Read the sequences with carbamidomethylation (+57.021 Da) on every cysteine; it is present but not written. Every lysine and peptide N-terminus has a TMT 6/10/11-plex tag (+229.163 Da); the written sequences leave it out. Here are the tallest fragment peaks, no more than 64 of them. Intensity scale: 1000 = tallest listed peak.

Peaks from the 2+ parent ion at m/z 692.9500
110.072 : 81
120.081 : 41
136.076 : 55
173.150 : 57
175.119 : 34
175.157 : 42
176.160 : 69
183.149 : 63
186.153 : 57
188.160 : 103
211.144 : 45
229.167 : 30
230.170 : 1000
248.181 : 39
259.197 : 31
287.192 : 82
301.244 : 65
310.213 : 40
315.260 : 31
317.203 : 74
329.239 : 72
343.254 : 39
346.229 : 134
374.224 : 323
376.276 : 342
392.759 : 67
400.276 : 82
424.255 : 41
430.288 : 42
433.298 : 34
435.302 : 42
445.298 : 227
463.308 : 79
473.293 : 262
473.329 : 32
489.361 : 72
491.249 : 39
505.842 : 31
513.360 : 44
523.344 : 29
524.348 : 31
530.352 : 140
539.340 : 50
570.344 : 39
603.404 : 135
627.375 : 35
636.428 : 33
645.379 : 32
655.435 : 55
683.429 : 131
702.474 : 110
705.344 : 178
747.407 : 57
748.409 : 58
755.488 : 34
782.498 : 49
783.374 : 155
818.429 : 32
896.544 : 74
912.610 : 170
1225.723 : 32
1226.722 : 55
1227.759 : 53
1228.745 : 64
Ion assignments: 376.276 (y1), 489.361 (y2), 603.404 (y3), 702.474 (y4), 912.610 (y6), 287.192 (b1), 374.224 (b2), 473.293 (b3), 570.344 (b4), 683.429 (b5), 782.498 (b6), 896.544 (b7), 259.197 (a1), 346.229 (a2), 445.298 (a3), 655.435 (a5), 310.213 (internal VPI), 424.255 (internal PIVN), 230.170 (whole tag)
Peptide: GSVPIVNLK (99%)
Modifications: only the fixed ones; Calculated monoisotopic mass: 1383.8855 Da; Precursor error: -0.1 ppm; Matched intensity: 56%; Bonds covered: 8 of 8; Source protein: Collagen alpha-1(XVIII) chain (Col18a1, P39061); Residues: 1657-1665; Order taken from the database: none

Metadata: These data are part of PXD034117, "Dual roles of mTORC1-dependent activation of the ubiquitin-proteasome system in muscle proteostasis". The sample was obtained from Mus musculus. Sample conditions: material: skeletal muscle. Digested with trypsin. Run on Q Exactive HF.